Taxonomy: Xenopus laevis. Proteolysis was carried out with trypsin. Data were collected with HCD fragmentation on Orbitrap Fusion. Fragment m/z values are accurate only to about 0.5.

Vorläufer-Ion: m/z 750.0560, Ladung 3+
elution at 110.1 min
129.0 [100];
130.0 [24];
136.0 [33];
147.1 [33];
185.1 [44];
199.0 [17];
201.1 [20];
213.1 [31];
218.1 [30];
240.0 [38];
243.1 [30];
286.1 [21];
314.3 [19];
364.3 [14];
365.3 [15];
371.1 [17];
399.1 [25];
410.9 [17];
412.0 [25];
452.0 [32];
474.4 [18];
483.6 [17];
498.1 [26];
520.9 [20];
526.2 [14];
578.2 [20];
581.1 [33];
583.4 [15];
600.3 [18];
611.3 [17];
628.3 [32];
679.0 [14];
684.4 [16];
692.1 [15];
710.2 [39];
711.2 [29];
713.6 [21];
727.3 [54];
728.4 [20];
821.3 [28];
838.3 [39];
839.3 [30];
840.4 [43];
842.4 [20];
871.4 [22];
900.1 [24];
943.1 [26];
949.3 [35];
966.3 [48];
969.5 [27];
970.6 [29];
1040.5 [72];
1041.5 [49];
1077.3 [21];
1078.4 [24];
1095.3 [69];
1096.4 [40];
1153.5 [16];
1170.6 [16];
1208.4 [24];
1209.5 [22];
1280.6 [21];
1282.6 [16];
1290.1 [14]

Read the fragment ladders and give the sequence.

With m/z 750.0560 and charge 3+, the precursor has a neutral mass of 2247.146 Da.

y ions in order from the C-terminus, measured from water plus a proton (19.018):
y1 147.1: +128.1 = K/Q
y2 218.1: +71.0 = A
y ion 452.0: +233.9 = an open gap
y ion 581.1: +129.1 = E
y ion 710.2: +129.1 = E
y ion 838.3: +128.1 = K/Q
y ion 966.3: +128.0 = K/Q
y ion 1095.3: +129.0 = E
y ion 1208.4: +113.1 = L/I
What is left from the last y ion to MH+: 1039.8 = an open gap

b-ion series, N-terminus onward, starting at 1.007 (a proton):
b ion 628.3: +627.3 = an open gap
b ion 727.3: +99.0 = V
b ion 840.4: +113.1 = L/I
b ion 969.5: +129.1 = E
b ion 1040.5: +71.0 = A
b ion 1153.5: +113.0 = L/I
b ion 1282.6: +129.1 = E

These steps get as far as <gap 627.3>VLEALE(K/Q)(K/Q)EE<gap 233.9>A(K/Q), leaving the gaps open. Each L may be isoleucine.

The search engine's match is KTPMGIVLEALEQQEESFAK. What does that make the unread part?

KTPMGI weighs 627.341, for the gap of 627.3.
SF weighs 234.100, for the gap of 233.9.
Its calculated mass is 2247.146 Da, and the precursor gives 2247.146.

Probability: 99%
Peak labels: y1-H2O+ 129.0, y1+ 147.1, y2-NH3+ 201.1, y2+ 218.1, b7++ 364.3, y4+ 452.0, y8++ 483.6, b5-NH3+ 498.1, b10++ 520.9, y5+ 581.1, b6-NH3+ 611.3, b6+ 628.3, y6+ 710.2, b7+ 727.3, b7+ 13C 728.4, y7-NH3+ 821.3, y7+ 838.3, b8+ 840.4, y8-NH3+ 949.3, y8+ 966.3, b9+ 969.5, b10+ 1040.5, b10+ 13C 1041.5, y9-NH3+ 1078.4, y9+ 1095.3, y9+ 13C 1096.4, b11+ 1153.5, y10+ 1208.4, y10+ 13C 1209.5, b12+ 1282.6